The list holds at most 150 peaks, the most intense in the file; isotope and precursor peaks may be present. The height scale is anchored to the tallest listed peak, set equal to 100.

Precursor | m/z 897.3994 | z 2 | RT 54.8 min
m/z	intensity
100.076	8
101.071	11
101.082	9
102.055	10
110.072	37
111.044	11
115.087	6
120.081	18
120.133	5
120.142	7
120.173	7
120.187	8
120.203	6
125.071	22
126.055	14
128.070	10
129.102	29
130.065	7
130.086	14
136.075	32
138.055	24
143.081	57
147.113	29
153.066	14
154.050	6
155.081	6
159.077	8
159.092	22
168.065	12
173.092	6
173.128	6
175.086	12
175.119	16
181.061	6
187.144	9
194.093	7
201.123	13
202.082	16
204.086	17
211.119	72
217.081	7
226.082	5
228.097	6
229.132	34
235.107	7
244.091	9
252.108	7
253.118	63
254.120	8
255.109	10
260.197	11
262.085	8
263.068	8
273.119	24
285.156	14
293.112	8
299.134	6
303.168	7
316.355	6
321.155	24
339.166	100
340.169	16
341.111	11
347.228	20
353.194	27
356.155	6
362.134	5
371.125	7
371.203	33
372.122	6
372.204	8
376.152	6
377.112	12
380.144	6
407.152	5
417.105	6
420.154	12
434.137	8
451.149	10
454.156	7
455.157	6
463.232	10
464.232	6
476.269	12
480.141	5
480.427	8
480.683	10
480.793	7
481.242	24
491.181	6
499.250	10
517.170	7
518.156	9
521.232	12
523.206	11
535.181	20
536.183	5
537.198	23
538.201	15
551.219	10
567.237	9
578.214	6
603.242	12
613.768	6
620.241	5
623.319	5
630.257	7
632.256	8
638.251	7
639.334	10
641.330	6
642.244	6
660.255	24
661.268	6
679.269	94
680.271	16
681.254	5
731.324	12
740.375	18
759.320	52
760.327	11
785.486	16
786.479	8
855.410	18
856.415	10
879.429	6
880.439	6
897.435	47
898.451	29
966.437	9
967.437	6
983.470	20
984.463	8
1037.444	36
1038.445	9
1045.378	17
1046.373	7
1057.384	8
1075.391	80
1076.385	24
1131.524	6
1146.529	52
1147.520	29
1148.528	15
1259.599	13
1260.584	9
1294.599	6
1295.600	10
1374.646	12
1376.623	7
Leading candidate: TGNM(ox)DIYQDTYESIK
P(correct): 99%
Modifications: oxidation on M4 | Chemical formula: C76H116N18O30S | Calculated monoisotopic mass: 1792.7825 Da | Precursor mass error: +0.9 ppm | Matched intensity: 21% | Backbone bonds with an ion: 13 of 14 | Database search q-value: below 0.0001 | Protein match: CD2 antigen cytoplasmic tail-binding protein 2 homolog (holn1, Q9VKV5) | Observed mass: 1792.784 Da | Residues whose order the peaks leave open: T1-G2
Peak labels: [(147.11, "y1"), (260.20, "y2"), (347.23, "y3"), (476.27, "y4"), (639.33, "y5"), (740.38, "y6"), (855.41, "y7"), (983.47, "y8"), (1146.53, "y9"), (1374.65, "y11"), (159.08, "b2"), (273.12, "b3"), (420.15, "b4"), (535.18, "b5"), (129.10, "y1-18"), (130.09, "y1-17"), (966.44, "y8-17"), (255.11, "b3-18"), (356.16, "b4-64"), (517.17, "b5-18"), (518.16, "b5-17"), (630.26, "b6-18"), (362.13, "internal DTY-18"), (376.15, "internal M(ox)DI"), (377.11, "internal NM(ox)D"), (380.14, "internal DTY"), (434.14, "internal GNM(ox)D"), (101.07, "immonium Q"), (102.06, "immonium E"), (136.08, "immonium Y"), (536.18, "b5 M+1"), (856.42, "y7 M+1"), (967.44, "y8-17 M+1")]

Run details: Biological source: Drosophila melanogaster. The protease used was trypsin. Mass spectrometer Q Exactive, fragmentation HCD.